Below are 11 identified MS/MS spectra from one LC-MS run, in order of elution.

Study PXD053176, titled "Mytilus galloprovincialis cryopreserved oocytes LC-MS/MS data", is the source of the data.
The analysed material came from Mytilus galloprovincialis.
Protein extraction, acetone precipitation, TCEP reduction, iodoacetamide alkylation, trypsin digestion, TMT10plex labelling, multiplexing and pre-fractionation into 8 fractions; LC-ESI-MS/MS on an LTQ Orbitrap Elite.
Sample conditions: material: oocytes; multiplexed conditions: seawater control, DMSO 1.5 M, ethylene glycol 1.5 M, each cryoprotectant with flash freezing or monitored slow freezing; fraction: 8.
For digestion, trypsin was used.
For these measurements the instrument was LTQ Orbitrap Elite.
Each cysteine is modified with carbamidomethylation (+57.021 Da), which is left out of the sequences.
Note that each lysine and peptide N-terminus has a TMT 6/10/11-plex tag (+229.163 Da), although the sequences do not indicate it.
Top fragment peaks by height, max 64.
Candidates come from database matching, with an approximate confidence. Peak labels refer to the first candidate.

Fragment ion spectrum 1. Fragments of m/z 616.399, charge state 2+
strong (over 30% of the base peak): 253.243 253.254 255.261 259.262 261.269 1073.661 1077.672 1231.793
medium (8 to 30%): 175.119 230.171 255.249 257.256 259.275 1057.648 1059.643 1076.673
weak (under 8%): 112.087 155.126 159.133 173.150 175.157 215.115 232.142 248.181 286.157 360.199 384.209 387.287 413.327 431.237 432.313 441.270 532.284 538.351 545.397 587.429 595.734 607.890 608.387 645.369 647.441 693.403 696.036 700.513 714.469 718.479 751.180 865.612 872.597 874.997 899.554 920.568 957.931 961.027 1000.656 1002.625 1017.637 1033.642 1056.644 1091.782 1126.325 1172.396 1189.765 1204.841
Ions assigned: 175.12 y1, 232.14 y2, 360.20 y3, 431.24 y4, 532.28 y5, 645.37 y6, 587.43 b1, 700.51 b2, 872.60 b4, 1000.66 b5, 215.12 y2-NH3, 607.89 p-NH3++, 1231.79 p, 112.09 imm R-NH3, 230.17 intact tag
Top hit: KLTAQGR - 90%
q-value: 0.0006 | Neutral mass: 1230.783 Da

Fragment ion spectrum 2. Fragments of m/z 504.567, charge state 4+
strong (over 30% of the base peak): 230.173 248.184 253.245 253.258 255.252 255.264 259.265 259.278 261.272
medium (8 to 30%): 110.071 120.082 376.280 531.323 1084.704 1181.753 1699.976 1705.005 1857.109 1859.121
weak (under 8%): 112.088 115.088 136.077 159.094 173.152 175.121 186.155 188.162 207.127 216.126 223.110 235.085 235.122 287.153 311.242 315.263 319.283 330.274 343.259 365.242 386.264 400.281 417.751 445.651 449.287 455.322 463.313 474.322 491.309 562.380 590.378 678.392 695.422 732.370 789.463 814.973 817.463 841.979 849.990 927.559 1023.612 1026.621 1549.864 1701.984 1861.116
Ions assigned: 376.28 y1, 491.31 y2, 590.38 y3, 474.32 y4++, 1084.70 y5, 1181.75 y6, 343.26 b1, 400.28 b2, 531.32 b3, 678.39 b4, 417.75 b5++, 817.46 b5-NH3, 315.26 a1, 110.07 imm H, 112.09 imm R-NH3, 120.08 imm F, 230.17 intact tag
Top hit: LGMFRPHKVDK - 90%
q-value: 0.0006 | Neutral mass: 2014.239 Da

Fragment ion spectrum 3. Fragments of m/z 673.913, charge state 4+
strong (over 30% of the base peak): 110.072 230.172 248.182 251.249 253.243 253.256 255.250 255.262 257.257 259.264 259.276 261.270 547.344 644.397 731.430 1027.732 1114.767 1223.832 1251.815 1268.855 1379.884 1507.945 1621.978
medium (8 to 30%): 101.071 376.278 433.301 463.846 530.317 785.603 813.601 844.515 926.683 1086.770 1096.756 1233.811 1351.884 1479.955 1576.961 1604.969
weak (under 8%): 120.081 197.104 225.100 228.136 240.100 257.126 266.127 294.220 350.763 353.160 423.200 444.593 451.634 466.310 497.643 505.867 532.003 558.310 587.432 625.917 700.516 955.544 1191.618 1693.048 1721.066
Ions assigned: 376.28 y1, 433.30 y2, 547.34 y3, 644.40 y4, 731.43 y5, 844.52 y6, 587.43 b1, 294.22 b1++, 700.52 b2, 350.76 b2++, 813.60 b3, 926.68 b4, 463.85 b4++, 1027.73 b5, 1114.77 b6, 1251.82 b7, 1379.88 b8, 1507.95 b9, 1621.98 b10, 1721.07 b11, 530.32 y3-NH3, 955.54 y7-NH3, 1096.76 b6-H2O, 1233.81 b7-H2O, 1604.97 b10-NH3, 785.60 a3, 1086.77 a6, 1223.83 a7, 1351.88 a8, 1479.96 a9, 197.10 SH-CO internal, 225.10 SH internal, 228.14 VQ internal, 257.13 QQ internal, 266.13 HQ internal, 353.16 SHQ internal, 101.07 imm Q, 110.07 imm H, 230.17 intact tag
Top hit: KLILTSHQQNVQLSPNGK - 99%
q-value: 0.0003 | Neutral mass: 2691.623 Da

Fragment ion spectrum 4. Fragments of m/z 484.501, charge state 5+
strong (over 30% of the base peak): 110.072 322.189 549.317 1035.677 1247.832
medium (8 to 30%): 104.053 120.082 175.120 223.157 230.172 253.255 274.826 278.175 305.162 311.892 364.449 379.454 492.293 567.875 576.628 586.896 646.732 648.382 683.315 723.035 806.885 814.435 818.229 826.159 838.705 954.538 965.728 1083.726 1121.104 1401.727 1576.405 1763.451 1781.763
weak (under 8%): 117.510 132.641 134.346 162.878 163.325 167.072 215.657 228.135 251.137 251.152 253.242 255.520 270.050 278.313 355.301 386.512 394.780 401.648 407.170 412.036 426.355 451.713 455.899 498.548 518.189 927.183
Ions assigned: 175.12 y1, 322.19 y2, 492.29 y4, 549.32 y5, 648.38 y6, 1035.68 b5, 567.88 b6++, 1247.83 b7, 305.16 y2-NH3, 223.16 IH-CO internal, 228.14 GGL internal, 251.15 IH internal, 104.05 imm M, 110.07 imm H, 120.08 imm F, 230.17 intact tag
Top hit: IKPTHVIHLAAMVGGLFR - 90%
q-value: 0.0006 | Neutral mass: 2417.469 Da

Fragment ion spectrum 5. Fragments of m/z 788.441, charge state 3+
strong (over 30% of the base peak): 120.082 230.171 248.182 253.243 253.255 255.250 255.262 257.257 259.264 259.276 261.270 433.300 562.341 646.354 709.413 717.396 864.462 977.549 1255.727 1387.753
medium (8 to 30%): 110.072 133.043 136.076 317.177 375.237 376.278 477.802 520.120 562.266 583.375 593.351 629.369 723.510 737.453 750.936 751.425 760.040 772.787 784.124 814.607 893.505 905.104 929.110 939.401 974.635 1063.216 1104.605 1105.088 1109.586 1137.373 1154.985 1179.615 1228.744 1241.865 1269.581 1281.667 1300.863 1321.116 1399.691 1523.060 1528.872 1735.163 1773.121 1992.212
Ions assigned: 375.24 y3, 646.35 y6, 717.40 y7, 864.46 y8, 977.55 y9, 1179.62 y11, 477.80 b7++, 1255.73 b10, 583.38 b3-NH3, 737.45 b5-NH3, 120.08 imm F, 230.17 intact tag
Top hit: TRLPGISETAMIFAGVDVTR - 90%
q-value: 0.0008 | Neutral mass: 2362.301 Da

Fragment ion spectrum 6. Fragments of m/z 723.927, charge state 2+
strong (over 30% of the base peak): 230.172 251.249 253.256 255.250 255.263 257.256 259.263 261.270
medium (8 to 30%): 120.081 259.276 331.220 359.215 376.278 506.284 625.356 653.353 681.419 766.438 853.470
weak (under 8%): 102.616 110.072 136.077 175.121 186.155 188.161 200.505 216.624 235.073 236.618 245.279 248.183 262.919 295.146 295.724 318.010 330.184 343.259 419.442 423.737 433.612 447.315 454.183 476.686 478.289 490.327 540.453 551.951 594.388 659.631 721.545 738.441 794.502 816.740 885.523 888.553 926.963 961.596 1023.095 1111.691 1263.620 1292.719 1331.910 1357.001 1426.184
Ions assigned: 376.28 y1, 447.32 y2, 594.39 y3, 681.42 y4, 794.50 y5, 359.22 b1, 506.28 b2, 653.35 b3, 766.44 b4, 853.47 b5, 331.22 a1, 478.29 a2, 625.36 a3, 738.44 a4, 120.08 imm F, 230.17 intact tag
Top hit: EFFLSFAK - 99%
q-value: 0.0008 | Neutral mass: 1445.839 Da

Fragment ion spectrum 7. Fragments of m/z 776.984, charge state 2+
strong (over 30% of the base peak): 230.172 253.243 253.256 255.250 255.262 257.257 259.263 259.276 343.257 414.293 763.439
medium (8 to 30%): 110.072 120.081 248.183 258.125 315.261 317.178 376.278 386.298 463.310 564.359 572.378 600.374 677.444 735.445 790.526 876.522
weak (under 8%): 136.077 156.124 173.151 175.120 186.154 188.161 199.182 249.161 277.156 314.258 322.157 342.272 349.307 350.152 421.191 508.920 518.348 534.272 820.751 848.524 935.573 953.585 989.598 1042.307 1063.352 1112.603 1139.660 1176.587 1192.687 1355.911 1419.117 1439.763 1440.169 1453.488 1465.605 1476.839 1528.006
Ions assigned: 376.28 y1, 463.31 y2, 564.36 y3, 677.44 y4, 790.53 y5, 953.59 y6, 343.26 b1, 414.29 b2, 600.37 b3, 763.44 b4, 876.52 b5, 989.60 b6, 935.57 y6-H2O, 1192.69 y8-H2O, 315.26 a1, 386.30 a2, 572.38 a3, 735.45 a4, 848.52 a5, 421.19 AWY internal, 534.27 AWYL internal, 136.08 imm Y, 230.17 intact tag
Top hit: LAWYLITSK - 99%
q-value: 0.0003 | Neutral mass: 1551.953 Da

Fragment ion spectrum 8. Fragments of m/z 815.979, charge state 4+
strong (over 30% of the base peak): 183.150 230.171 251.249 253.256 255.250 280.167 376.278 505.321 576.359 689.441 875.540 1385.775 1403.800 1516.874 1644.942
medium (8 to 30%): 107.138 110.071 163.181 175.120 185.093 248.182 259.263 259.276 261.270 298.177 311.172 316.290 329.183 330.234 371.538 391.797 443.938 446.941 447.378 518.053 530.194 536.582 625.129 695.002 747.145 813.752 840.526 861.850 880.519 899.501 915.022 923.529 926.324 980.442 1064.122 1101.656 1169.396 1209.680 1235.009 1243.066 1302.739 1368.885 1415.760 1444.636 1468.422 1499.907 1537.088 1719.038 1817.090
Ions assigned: 376.28 y1, 505.32 y2, 576.36 y3, 689.44 y4, 875.54 y6, 1101.66 b6, 1302.74 b8, 1403.80 b9, 1516.87 b10, 1644.94 b11, 280.17 y3-NH3++, 1385.78 b9-H2O, 185.09 SP internal, 298.18 LSP internal, 311.17 IQS-H2O internal, 329.18 IQS internal, 230.17 intact tag
Top hit: GKDTIQSNTIQLSPISMLSVIAEK - 90%
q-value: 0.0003 | Neutral mass: 3259.887 Da

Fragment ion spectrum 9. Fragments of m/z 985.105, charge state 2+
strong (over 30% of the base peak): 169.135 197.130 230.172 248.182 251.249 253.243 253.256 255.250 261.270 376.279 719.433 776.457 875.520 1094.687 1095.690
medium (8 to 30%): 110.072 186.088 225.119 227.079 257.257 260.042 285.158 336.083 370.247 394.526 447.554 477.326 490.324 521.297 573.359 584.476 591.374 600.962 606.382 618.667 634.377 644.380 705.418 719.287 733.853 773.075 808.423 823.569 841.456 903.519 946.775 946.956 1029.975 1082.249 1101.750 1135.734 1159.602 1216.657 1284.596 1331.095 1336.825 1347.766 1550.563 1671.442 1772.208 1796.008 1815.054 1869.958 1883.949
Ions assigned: 376.28 y1, 1094.69 y7, 521.30 b2, 634.38 b3, 705.42 b4, 776.46 b5, 875.52 b6, 606.38 a3, 230.17 intact tag, 1095.69 y7 M+1
Top hit: YQIAAVPTFIFLK - 90%
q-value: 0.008 | Neutral mass: 1968.195 Da

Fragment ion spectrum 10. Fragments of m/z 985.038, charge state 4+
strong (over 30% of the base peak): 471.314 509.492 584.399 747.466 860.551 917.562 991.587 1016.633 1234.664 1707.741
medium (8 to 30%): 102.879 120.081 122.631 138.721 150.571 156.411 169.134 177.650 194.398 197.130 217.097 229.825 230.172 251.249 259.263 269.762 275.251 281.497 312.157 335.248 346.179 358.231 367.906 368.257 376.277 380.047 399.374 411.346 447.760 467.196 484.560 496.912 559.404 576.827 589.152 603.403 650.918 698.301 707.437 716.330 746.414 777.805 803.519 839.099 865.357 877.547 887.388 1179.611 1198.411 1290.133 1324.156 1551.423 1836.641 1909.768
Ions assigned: 376.28 y1, 603.40 y3, 803.52 y5, 917.56 y6, 1016.63 y7, 358.23 b1, 471.31 b2, 584.40 b3, 747.47 b4, 860.55 b5, 991.59 b6, 1234.66 b8, 312.16 DPV internal, 346.18 FPT internal, 120.08 imm F, 230.17 intact tag
Top hit: QLLYLMQDPVVIGGQAECPSFPTFVNSLNIK - 90%
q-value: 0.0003 | Neutral mass: 3936.123 Da

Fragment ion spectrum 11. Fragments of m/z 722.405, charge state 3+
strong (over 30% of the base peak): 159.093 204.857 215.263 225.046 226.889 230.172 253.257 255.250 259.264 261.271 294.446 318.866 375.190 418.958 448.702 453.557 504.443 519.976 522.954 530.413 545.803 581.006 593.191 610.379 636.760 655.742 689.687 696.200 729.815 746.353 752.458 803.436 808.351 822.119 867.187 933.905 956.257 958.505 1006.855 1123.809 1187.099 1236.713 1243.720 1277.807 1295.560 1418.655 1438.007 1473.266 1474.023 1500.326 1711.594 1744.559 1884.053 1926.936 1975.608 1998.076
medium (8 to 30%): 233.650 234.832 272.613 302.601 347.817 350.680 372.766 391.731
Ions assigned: 610.38 y3, 752.46 y5, 746.35 b5, 958.51 b7, 159.09 imm W, 230.17 intact tag
Top hit: EGTNDVLWAVVAAFSK - 90%
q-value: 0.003 | Neutral mass: 2164.193 Da